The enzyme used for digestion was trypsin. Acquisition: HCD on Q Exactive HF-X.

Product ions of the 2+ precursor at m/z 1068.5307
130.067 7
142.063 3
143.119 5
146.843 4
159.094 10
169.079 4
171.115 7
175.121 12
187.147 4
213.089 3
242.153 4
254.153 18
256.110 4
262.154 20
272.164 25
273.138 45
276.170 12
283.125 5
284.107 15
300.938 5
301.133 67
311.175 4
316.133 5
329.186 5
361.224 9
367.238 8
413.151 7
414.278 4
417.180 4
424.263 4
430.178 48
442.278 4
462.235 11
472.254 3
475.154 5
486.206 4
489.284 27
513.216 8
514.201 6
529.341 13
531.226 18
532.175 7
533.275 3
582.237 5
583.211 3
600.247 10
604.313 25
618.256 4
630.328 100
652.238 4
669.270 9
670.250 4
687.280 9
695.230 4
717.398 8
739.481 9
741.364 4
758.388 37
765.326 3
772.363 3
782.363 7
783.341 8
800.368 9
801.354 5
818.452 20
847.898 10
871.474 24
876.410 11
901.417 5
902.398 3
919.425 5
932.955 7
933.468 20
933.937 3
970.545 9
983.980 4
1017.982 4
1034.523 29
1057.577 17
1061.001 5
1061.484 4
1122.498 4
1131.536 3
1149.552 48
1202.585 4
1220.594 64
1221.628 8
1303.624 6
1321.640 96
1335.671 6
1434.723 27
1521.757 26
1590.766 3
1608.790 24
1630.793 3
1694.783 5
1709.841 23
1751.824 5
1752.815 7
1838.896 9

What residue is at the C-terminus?
Arginine, symbol R.

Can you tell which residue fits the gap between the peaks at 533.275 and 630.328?
Delta = 97.053; match: proline (P) (residue mass 97.053).

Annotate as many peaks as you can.
y1 +R = 175.121 | y2 +T = 276.170 | y4 +GE = 462.235 | y5 +A = 533.275 | y6 +P = 630.328 | y7 +Q = 758.388 | y8 +I = 871.474 | y9 +V = 970.545 | y10 +S = 1057.577 | y12 +DY = 1335.671 | y15 +PDM[Oxidation] = 1694.783 | y15^2+ = 847.898 | y16 +G = 1751.824 | y16^2+ = 876.410 | y17^2+ +L = 932.955 | b2 +GI = 171.115 | b3 +T = 272.164 | y7-NH3 = 741.364 | y15-CH4SO = 1630.793 | b3-H2O = 254.153 | b4-H2O = 367.238 | b5-H2O = 424.263 | b10-H2O = 1061.484 | a2 = 143.119 | int. PDM[Oxidation]D = 475.154 | y16 13C = 1752.815

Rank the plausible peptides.
1) GITLGPDM[Oxidation]DYSVIQPAGETR (99%)